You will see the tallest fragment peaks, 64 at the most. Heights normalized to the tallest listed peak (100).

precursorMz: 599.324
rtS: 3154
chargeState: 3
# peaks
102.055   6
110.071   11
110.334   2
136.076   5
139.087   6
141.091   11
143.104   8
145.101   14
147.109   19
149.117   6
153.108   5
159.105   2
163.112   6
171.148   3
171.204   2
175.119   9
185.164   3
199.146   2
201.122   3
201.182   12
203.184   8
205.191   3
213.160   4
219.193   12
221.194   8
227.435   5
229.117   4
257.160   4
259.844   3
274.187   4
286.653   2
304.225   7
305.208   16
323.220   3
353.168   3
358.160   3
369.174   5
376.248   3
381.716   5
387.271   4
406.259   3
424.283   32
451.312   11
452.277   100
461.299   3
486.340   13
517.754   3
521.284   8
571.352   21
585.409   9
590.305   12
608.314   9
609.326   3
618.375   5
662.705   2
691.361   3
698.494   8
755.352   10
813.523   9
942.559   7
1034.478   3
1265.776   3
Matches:
1) (itraq8)-TDSM(ox)VEDLVVLVR (90%)
Mods: an iTRAQ 8-plex tag on the N-terminus and oxidation on M4
Chemical formula: C70[13C]7H134N19[15N]O26S
Explained intensity: 23%
Bond coverage: 12 of 12
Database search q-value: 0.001
Order taken from the database: none
Fragment assignments:
y1 175.12
y2 274.19
y3 387.27
y4 486.34
y5 585.41
y6 698.49
y7 813.52
y8 942.56
b1 406.26
b2 521.28
b3 608.31
b4 755.35
y2-NH3 257.16
b3-H2O 590.31
b4-CH4SO 691.36
int(EDL) 358.16
imm(E) 102.06

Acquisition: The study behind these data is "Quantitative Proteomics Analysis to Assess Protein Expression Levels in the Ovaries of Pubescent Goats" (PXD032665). Sample species: Capra hircus. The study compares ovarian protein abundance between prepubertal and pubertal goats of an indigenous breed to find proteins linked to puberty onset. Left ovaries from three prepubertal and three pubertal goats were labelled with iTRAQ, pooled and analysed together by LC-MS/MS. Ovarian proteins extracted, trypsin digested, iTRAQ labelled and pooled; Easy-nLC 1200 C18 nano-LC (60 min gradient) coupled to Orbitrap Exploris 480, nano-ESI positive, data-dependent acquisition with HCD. The sample: strain: Anhui white goat; material: ovary; itraq mix: prepubertal and pubertal ovaries. Digest: trypsin.